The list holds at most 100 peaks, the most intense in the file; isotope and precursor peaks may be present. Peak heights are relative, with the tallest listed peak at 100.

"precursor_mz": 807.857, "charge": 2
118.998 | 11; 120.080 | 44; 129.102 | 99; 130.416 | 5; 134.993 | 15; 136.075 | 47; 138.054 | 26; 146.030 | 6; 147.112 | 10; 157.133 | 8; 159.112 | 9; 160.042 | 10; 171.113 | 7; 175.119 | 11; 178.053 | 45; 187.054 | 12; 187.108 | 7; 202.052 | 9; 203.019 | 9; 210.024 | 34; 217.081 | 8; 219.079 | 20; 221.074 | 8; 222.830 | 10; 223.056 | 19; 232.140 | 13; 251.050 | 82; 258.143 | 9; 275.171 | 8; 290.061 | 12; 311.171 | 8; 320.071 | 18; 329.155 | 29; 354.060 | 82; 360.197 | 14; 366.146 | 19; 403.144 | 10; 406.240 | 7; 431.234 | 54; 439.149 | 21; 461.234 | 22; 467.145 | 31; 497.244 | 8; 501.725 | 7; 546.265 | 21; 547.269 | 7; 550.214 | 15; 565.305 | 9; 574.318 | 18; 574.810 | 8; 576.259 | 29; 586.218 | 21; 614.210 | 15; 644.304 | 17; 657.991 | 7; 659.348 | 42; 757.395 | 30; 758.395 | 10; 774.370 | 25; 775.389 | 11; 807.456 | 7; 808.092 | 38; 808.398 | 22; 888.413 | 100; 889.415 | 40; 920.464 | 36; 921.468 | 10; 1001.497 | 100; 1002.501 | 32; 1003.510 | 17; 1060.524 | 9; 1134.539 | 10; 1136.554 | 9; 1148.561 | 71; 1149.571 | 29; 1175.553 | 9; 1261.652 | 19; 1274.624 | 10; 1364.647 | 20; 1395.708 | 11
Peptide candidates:
- M[Oxidation]CCLFINDLDAGAGR | 0.99
Molecular formula: C66H107N19O22S3 | Matched intensity: 53% | Bonds covered: 12 of 14 | Protein: Ribulose bisphosphate carboxylase/oxygenase activase, chloroplastic (RCA, P10896) | Precursor neutral mass: 1613.699 Da
Marked peaks: 120.080 = imm F | 175.119 = y1 | 187.054 = b2-64 | 223.056 = a2 | 232.140 = y2 | 251.050 = b2 | 290.061 = b3-64 | 354.060 = b3 | 360.197 = y4 | 403.144 = b4-64 | 431.234 = y5 | 439.149 = a4 | 467.145 = b4 | 546.265 = y6 | 547.269 = y6+i | 550.214 = b5-64 | 586.218 = a5 | 614.210 = b5 | 659.348 = y7 | 774.370 = y8 | 888.413 = y9 | 889.415 = y9+i | 1001.497 = y10 | 1002.501 = y10+i | 1003.510 = y10+2i | 1148.561 = y11 | 1149.571 = y11+i | 1261.652 = y12 | 1364.647 = y13

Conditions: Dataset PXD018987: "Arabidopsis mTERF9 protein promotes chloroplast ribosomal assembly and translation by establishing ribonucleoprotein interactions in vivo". The sample comes from Arabidopsis thaliana. Measurements were performed with Q Exactive as the instrument.